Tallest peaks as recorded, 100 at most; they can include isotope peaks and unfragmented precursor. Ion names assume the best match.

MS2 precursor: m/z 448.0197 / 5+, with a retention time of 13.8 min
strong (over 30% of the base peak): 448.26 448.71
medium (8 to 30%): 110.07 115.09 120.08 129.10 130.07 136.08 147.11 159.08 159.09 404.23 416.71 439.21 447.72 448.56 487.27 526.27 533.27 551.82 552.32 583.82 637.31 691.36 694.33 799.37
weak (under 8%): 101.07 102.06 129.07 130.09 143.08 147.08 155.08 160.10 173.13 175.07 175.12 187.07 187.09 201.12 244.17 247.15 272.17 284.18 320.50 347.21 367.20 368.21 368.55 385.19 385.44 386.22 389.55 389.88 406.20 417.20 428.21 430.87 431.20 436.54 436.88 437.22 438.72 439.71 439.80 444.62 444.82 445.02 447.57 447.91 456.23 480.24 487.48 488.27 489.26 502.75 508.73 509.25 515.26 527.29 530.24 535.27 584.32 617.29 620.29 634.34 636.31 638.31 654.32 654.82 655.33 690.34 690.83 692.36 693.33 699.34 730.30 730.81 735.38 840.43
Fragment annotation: 147.11: y1 +K; 284.18: y2 +H; 654.32: y5 +QNQ; 840.43: y6 +W; 456.23: y7(2+) +A; 535.27: y9(2+) +GT; 526.27: b4; 502.75: b8(2+); 129.10: y1-18; 130.09: y1-17; 637.31: y5-17; 509.25: b4-17; 690.34: b12-17(2+); 444.62: precursor-17(5+); 101.07: Q immonium; 110.07: H immonium; 120.08: F immonium; 136.08: Y immonium; 159.09: W immonium; 160.10: W immonium isotope; 444.82: precursor-17(5+) isotope; 445.02: precursor-17(5+) 2nd isotope; 638.31: y5-17 isotope; 655.33: y5 isotope; 690.83: b12-17(2+) isotope
Peptide: KYPHFHGHYGTAWQNQHK - probable
Elemental formula: C104H138N32O25
Calculated mass: 2235.0511 Da
Precursor error: +4.9 ppm
Intensity explained: 24%
Cleavages seen: 8 of 17
Protein match: Hydroxylamine reductase (hcp, A0A4P6I3Q1)
Protein positions: 275-292
Precursor neutral mass: 2235.062 Da

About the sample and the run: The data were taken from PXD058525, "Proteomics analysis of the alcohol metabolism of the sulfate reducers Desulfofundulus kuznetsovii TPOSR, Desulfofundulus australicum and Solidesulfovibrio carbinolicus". The sample: material: cells; genotype: wild type; treatment: electron donor: methanol; dose: 20 mM; medium: sulfate basal medium with cobalt and vitamin B12; time: mid-exponential phase. The protease used was trypsin. The instrument was Orbitrap Exploris 480, and the fragmentation method was HCD.